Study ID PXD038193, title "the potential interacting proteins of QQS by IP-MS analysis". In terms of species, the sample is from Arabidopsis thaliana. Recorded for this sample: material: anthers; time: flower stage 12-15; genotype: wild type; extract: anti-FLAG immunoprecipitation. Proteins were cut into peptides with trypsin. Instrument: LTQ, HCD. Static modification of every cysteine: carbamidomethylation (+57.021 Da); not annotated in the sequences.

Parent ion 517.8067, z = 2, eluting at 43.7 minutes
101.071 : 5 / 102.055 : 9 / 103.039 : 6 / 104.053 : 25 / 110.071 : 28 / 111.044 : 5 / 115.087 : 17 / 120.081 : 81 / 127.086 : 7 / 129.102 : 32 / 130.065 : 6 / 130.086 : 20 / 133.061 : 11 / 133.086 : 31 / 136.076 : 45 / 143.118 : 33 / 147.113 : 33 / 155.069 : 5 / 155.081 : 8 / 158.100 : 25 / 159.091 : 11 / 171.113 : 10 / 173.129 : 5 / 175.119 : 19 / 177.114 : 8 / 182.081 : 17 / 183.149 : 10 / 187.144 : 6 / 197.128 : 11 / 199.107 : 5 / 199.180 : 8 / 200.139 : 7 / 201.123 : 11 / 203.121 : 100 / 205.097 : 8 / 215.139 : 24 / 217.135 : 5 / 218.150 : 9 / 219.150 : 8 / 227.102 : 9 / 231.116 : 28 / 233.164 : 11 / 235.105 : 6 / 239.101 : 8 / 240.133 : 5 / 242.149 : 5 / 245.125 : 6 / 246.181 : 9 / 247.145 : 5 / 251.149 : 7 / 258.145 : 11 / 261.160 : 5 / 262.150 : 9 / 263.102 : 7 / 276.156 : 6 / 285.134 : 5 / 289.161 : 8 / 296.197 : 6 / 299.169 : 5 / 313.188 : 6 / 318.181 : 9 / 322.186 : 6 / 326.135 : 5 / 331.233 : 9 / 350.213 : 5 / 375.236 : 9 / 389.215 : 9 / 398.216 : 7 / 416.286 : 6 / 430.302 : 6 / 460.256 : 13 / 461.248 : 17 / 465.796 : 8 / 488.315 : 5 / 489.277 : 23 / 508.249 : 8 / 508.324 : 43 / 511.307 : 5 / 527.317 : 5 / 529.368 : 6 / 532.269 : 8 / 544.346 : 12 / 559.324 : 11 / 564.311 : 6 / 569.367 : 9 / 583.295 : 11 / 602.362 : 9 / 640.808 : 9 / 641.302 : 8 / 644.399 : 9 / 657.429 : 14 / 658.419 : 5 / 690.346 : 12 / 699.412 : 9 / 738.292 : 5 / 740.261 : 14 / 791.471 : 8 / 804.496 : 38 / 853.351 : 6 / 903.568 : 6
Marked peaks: [(203.121, "a2"), (120.081, "immonium F"), (804.496, "y7"), (147.113, "y1"), (129.102, "y1-H2O"), (231.116, "b2"), (104.053, "immonium M"), (130.086, "y1-NH3"), (657.429, "y6"), (460.256, "internal-FLQA"), (544.346, "y5"), (246.181, "y2"), (389.215, "internal-FLQ"), (416.286, "y4"), (313.188, "internal-LQA"), (903.568, "y8"), (527.317, "y5-NH3"), (299.169, "internal-QAV"), (101.071, "immonium Q")]
Best candidate: MVFLQAVVK - 99%
Mods: none; Elemental formula: C49H83N11O11S; Intensity explained: 35%; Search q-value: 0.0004; Precursor neutral mass: 1033.599 Da